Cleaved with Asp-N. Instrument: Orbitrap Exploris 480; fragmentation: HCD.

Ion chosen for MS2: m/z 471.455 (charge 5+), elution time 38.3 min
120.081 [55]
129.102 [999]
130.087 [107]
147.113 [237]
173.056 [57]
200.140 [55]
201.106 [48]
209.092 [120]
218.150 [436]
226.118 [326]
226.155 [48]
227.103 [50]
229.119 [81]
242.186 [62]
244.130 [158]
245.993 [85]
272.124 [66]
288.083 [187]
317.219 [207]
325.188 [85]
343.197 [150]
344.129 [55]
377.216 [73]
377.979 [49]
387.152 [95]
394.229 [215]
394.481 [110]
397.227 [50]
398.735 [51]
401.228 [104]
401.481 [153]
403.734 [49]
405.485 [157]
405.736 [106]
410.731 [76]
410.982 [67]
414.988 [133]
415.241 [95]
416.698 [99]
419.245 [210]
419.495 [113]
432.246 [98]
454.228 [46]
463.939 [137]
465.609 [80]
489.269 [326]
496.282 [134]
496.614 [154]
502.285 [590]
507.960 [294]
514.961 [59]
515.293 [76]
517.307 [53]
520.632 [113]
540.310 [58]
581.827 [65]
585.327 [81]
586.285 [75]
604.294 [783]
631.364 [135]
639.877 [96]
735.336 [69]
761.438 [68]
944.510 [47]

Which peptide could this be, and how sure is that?
DKVELKTEKPKPQPMN[Deamidated]GDVAK
Certainty: confident, 99%
Other possibilities: none close

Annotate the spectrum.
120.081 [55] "none"
129.102 [999] "y1-18"
130.087 [107] "y1-17"
147.113 [237] "y1"
173.056 [57] "internal N[Deamidated]G"
200.140 [55] "y2-18"
201.106 [48] "none"
209.092 [120] "none"
218.150 [436] "y2"
226.118 [326] "b2-18"
226.155 [48] "internal KP"
227.103 [50] "b2-17"
229.119 [81] "internal VE"
242.186 [62] "internal LK"
244.130 [158] "b2"
245.993 [85] "none"
272.124 [66] "internal GDV"
288.083 [187] "internal N[Deamidated]GD"
317.219 [207] "y3"
325.188 [85] "b3-18"
343.197 [150] "b3"
344.129 [55] "internal PMN[Deamidated]"
377.216 [73] "none"
377.979 [49] "none"
387.152 [95] "internal N[Deamidated]GDV"
394.229 [215] "none"
394.481 [110] "none"
397.227 [50] "none"
398.735 [51] "b7-18^2+"
401.228 [104] "none"
401.481 [153] "none"
403.734 [49] "none"
405.485 [157] "none"
405.736 [106] "none"
410.731 [76] "none"
410.982 [67] "none"
414.988 [133] "none"
415.241 [95] "none"
416.698 [99] "y8^2+"
419.245 [210] "none"
419.495 [113] "none"
432.246 [98] "y4"
454.228 [46] "b4-18"
463.939 [137] "none"
465.609 [80] "none"
489.269 [326] "y5"
496.282 [134] "none"
496.614 [154] "none"
502.285 [590] "none"
507.960 [294] "b13^3+"
514.961 [59] "none"
515.293 [76] "none"
517.307 [53] "none"
520.632 [113] "none"
540.310 [58] "b14^3+"
581.827 [65] "none"
585.327 [81] "b5"
586.285 [75] "y6-18"
604.294 [783] "y6"
631.364 [135] "none"
639.877 [96] "b11-18^2+"
735.336 [69] "y7"
761.438 [68] "b13^2+"
944.510 [47] "none"

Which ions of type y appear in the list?
y1, y2, y3, y4, y5, y6, y7 and y8.

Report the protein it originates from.
Uncharacterized protein LOC113501910 isoform X1 (LOC113501910, A0A7E5WED3), residues 186 to 206.